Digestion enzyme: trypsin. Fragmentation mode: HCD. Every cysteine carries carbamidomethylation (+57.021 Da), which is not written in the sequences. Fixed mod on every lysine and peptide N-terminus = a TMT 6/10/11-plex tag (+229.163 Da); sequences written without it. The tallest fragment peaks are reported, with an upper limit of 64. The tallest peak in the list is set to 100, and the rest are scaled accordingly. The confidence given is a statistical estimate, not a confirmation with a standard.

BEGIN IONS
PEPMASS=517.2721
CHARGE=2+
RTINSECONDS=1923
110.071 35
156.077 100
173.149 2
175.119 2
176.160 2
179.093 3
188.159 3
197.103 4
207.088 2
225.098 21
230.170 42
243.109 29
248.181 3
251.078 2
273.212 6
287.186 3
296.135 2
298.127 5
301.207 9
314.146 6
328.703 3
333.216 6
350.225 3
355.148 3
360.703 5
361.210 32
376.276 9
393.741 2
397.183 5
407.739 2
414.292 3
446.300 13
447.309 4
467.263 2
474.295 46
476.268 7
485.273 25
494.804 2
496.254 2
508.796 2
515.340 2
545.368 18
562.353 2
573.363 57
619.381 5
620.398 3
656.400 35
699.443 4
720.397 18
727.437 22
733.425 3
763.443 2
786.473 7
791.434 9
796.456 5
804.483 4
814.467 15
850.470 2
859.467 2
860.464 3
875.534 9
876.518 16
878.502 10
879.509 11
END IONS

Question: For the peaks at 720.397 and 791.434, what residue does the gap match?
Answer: It works out to 71.037, which fits alanine (A) (residue mass 71.037).

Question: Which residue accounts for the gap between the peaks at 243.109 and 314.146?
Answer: The spacing comes out at 71.037. That corresponds to alanine (A), residue mass 71.037.

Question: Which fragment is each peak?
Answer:
110.071: imm(H)
156.077: y1
225.098: y2-H2O
230.170: whole tag
243.109: y2
296.135: y3-H2O
314.146: y3
333.216: a1
361.210: b1
397.183: y4-CH4SO
446.300: a2
474.295: b2
485.273: parent-CH4SO 2+
496.254: y5-CH4SO
545.368: a3
573.363: b3
656.400: b4-CH4SO
720.397: b4
727.437: b5-CH4SO
763.443: a5
791.434: b5
814.467: b6-CH4SO
860.464: b6-H2O

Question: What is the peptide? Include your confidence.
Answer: MIVM[Oxidation]ASH
Estimated confidence: 0.99

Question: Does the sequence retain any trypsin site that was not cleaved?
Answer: No missed cleavages.